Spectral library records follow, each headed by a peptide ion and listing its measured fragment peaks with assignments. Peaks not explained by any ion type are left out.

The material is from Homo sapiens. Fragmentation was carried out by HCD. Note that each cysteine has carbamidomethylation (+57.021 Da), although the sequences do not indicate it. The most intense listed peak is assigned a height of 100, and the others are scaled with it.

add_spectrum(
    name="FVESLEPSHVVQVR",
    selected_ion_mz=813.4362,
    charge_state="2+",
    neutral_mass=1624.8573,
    data=[
    (120.0813,12,"imm F"),
    (175.1191,10,"y1"),
    (201.1244,4,"SL internal"),
    (219.1494,24,"a2"),
    (229.1186,4,"VE internal"),
    (247.1441,19,"b2"),
    (376.1862,8,"b3"),
    (445.2065,4,"b4-18"),
    (461.2693,9,"y8(2+)"),
    (463.2193,5,"b4"),
    (501.3119,3,"y4"),
    (600.3845,3,"y5"),
    (625.8481,11,"y11(2+)"),
    (681.3658,3,"y12-18(2+)"),
    (690.3648,10,"y12(2+)"),
    (737.4457,3,"y6"),
    (921.5273,100,"y8"),
    (1050.5743,29,"y9"),
    (1163.6531,9,"y10"),
    (1250.6721,10,"y11"),
    (1379.7135,18,"y12")
]
)
Conf.: firm, 99%